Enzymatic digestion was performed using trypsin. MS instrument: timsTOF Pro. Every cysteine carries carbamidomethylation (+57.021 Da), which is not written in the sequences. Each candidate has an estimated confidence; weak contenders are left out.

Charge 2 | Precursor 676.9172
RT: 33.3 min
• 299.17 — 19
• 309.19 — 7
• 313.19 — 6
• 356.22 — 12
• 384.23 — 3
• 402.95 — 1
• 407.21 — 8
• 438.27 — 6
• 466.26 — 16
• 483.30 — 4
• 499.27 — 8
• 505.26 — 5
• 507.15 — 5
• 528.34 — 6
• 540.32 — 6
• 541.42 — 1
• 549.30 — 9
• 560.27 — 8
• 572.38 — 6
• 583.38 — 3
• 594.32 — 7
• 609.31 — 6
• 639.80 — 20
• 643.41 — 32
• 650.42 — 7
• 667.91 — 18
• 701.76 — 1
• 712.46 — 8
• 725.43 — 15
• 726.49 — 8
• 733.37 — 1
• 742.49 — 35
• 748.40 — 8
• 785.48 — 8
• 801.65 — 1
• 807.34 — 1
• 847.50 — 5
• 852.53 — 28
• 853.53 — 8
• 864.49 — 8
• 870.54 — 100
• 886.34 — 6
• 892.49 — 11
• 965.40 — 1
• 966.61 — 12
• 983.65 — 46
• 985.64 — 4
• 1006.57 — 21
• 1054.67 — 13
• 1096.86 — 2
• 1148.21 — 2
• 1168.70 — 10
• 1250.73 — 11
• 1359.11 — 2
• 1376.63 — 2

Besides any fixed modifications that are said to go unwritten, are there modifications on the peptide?
None.

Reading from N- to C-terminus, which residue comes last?
K, lysine.

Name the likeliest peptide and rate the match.
LANAIQVAQLALK, 0.99

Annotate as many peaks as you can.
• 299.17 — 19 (b3)
• 309.19 — 7 (n/a)
• 313.19 — 6 (internal AIQ)
• 356.22 — 12 (n/a)
• 384.23 — 3 (n/a)
• 402.95 — 1 (n/a)
• 407.21 — 8 (n/a)
• 438.27 — 6 (n/a)
• 466.26 — 16 (b5-NH3)
• 483.30 — 4 (b5)
• 499.27 — 8 (n/a)
• 505.26 — 5 (n/a)
• 507.15 — 5 (n/a)
• 528.34 — 6 (n/a)
• 540.32 — 6 (n/a)
• 541.42 — 1 (n/a)
• 549.30 — 9 (n/a)
• 560.27 — 8 (n/a)
• 572.38 — 6 (y5)
• 583.38 — 3 (n/a)
• 594.32 — 7 (b6-NH3)
• 609.31 — 6 (n/a)
• 639.80 — 20 (n/a)
• 643.41 — 32 (y6)
• 650.42 — 7 (n/a)
• 667.91 — 18 (prec-H2O++)
• 701.76 — 1 (n/a)
• 712.46 — 8 (n/a)
• 725.43 — 15 (n/a)
• 726.49 — 8 (n/a)
• 733.37 — 1 (n/a)
• 742.49 — 35 (y7)
• 748.40 — 8 (n/a)
• 785.48 — 8 (n/a)
• 801.65 — 1 (n/a)
• 807.34 — 1 (n/a)
• 847.50 — 5 (n/a)
• 852.53 — 28 (n/a)
• 853.53 — 8 (y8-NH3)
• 864.49 — 8 (n/a)
• 870.54 — 100 (y8)
• 886.34 — 6 (n/a)
• 892.49 — 11 (b9-NH3)
• 965.40 — 1 (n/a)
• 966.61 — 12 (y9-NH3)
• 983.65 — 46 (n/a)
• 985.64 — 4 (n/a)
• 1006.57 — 21 (n/a)
• 1054.67 — 13 (y10)
• 1096.86 — 2 (n/a)
• 1148.21 — 2 (n/a)
• 1168.70 — 10 (y11)
• 1250.73 — 11 (n/a)
• 1359.11 — 2 (n/a)
• 1376.63 — 2 (n/a)

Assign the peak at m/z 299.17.
mz=299.17; ion=b3; description=the first 3 residues (LAN), charge 1+